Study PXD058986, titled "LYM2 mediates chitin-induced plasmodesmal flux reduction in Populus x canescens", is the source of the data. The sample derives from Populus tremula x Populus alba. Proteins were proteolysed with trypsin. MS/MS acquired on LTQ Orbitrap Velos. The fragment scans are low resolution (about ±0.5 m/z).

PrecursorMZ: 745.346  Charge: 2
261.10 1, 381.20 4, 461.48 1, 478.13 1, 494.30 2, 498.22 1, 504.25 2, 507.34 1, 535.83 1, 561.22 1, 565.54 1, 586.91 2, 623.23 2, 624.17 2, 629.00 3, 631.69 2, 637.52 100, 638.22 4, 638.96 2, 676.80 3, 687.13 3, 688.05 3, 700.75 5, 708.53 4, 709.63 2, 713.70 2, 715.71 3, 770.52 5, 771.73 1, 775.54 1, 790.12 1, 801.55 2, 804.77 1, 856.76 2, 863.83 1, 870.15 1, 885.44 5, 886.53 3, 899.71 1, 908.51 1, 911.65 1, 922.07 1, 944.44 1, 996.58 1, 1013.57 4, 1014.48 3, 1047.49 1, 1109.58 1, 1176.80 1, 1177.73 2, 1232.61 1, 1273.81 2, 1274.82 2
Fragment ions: y3 at 381.20, y5 at 623.23, y6 at 770.52, y7 at 885.44, y8 at 1013.57, y10++ at 637.52, y7 isotope at 886.53
Assignment: DTPYQDFEISFK, 99%
PTMs: none
Molecular formula: C69H96N14O23
Theoretical neutral mass: 1488.6773 Da
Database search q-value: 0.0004
Precursor neutral mass: 1488.677 Da
Order not shown by the fragments: D1-T2, P3-Y4, E8-I9, S10-K12